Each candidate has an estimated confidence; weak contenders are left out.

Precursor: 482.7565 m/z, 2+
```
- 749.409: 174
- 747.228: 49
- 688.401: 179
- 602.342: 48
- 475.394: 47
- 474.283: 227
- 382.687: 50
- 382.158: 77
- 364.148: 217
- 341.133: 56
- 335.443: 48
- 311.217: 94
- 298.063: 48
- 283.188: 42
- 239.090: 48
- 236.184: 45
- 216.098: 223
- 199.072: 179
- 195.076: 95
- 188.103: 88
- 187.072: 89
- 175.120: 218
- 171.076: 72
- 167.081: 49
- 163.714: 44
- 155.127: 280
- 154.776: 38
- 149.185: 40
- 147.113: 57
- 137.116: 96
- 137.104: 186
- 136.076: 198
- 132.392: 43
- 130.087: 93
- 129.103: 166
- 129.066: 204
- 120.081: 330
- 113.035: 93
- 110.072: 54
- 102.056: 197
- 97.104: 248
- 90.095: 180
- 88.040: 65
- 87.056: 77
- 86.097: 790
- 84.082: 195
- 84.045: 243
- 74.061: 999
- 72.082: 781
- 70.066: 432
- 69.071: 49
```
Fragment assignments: 155.127 y1, 311.217 y3, 474.283 y4, 602.342 y5, 749.409 y6, 216.098 b2, 137.116 y1-H2O, 236.184 y2-H2O, 199.072 b2-NH3, 74.061 a1, 188.103 a2, 72.082 imm(V), 84.045 imm(Q-NH3), 87.056 imm(N), 120.081 imm(F), 136.076 imm(Y)
Match: TNFQYGVK(+8)
Match probability: 99%
PTMs: a heavy SILAC label on K8
Error: +8.2 ppm
Bonds covered: 5 of 7
Neutral mass: 963.498 Da
Order not fixed by the main ion series: T1-N2, G6-V7

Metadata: Proteolytic enzyme: trypsin. Tandem mass spectra were obtained on Q Exactive Plus by means of HCD fragmentation.